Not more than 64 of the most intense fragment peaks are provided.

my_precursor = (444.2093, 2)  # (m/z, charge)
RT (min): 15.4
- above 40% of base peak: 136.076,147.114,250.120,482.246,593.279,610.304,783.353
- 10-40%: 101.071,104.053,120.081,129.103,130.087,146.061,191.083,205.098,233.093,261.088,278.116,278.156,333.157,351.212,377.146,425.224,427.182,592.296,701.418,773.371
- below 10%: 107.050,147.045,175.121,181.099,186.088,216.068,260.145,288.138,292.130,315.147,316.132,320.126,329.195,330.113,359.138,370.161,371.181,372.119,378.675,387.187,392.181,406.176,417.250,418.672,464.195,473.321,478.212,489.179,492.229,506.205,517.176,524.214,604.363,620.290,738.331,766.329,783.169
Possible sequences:
- NYQGFMK - 99%
PTMs: none; Theoretical neutral mass: 886.4007 Da; Protein match: Protein translocase subunit SecY (secY, A0A8S0WWB5); Protein positions: 422-428; Organism: Acididesulfobacillus acetoxydans; Residues the ladder does not order: none
Identified fragments: 101.071 immonium Q | 104.053 immonium M | 120.081 immonium F | 129.103 y1-H2O | 130.087 y1-NH3 | 136.076 immonium Y | 147.114 y1 | 186.088 internal-QG | 205.098 internal-GF | 250.120 a2 | 260.145 y2-H2O | 261.088 b2-NH3 | 278.116 b2 | 278.156 y2 | 292.130 internal-YQ | 333.157 internal-QGF | 378.675 y6-NH3²⁺ | 387.187 y6²⁺ | 406.176 b3 | 425.224 y3 | 482.246 y4 | 593.279 y5-NH3 | 610.304 y5 | 773.371 y6

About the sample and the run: Origin (species): Acididesulfobacillus acetoxydans. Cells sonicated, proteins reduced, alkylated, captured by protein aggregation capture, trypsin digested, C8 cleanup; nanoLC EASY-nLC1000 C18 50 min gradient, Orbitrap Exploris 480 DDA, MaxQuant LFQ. Sample details: strain: DSM 29876; material: cells; medium: anoxic basal medium with glycerol and yeast extract; time: mid-exponential phase; treatment: nitrate as electron acceptor (20 mM nitrate). The digest was prepared with trypsin. Spectra were recorded on Orbitrap Exploris 480 using HCD fragmentation.